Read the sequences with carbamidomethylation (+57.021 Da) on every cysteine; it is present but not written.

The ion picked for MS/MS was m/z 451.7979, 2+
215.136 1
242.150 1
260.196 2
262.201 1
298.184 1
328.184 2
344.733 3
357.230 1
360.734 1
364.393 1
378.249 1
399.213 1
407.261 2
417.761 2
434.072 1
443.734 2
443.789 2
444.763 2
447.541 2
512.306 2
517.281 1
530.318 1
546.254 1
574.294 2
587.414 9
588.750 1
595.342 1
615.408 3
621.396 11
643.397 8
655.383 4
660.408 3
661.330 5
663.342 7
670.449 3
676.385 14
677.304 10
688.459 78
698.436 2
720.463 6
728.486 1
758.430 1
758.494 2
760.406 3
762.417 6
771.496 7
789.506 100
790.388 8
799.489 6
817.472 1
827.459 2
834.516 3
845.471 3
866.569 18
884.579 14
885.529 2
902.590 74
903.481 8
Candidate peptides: {"ITTK[hydroxyisobutyryl]LLK": "strong, 90%"}
Precursor error: -4.0 ppm; Intensity explained: 63%; Backbone bonds with an ion: 5 of 6; Source protein: Regulator of nonsense transcripts 1 (Upf1, Q9EPU0); Protein positions: 782-788; Species: Mus musculus; Precursor neutral mass: 901.581 Da; Order not fixed by the main ion series: L6-K7
Labelled peaks:
215.136 1 b2
242.150 1 unassigned
260.196 2 y2
262.201 1 unassigned
298.184 1 unassigned
328.184 2 unassigned
344.733 3 y5++
357.230 1 unassigned
360.734 1 unassigned
364.393 1 unassigned
378.249 1 unassigned
399.213 1 unassigned
407.261 2 unassigned
417.761 2 unassigned
434.072 1 unassigned
443.734 2 unassigned
443.789 2 unassigned
444.763 2 unassigned
447.541 2 unassigned
512.306 2 b4-H2O
517.281 1 unassigned
530.318 1 b4
546.254 1 unassigned
574.294 2 unassigned
587.414 9 y4
588.750 1 unassigned
595.342 1 unassigned
615.408 3 a5
621.396 11 unassigned
643.397 8 b5
655.383 4 unassigned
660.408 3 unassigned
661.330 5 unassigned
663.342 7 unassigned
670.449 3 y5-H2O
676.385 14 unassigned
677.304 10 unassigned
688.459 78 y5
698.436 2 unassigned
720.463 6 unassigned
728.486 1 unassigned
758.430 1 unassigned
758.494 2 unassigned
760.406 3 unassigned
762.417 6 unassigned
771.496 7 y6-H2O
789.506 100 y6
790.388 8 unassigned
799.489 6 unassigned
817.472 1 unassigned
827.459 2 unassigned
834.516 3 unassigned
845.471 3 unassigned
866.569 18 unassigned
884.579 14 unassigned
885.529 2 unassigned
902.590 74 precursor
903.481 8 unassigned

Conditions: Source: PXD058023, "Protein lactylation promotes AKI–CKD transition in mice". The analysed material came from Mus musculus. Sample details: material: kidney. Digestion enzyme: trypsin. Measurements were performed with timsTOF Pro as the instrument. Charge deconvolution was applied to those fragments whose charge was readable.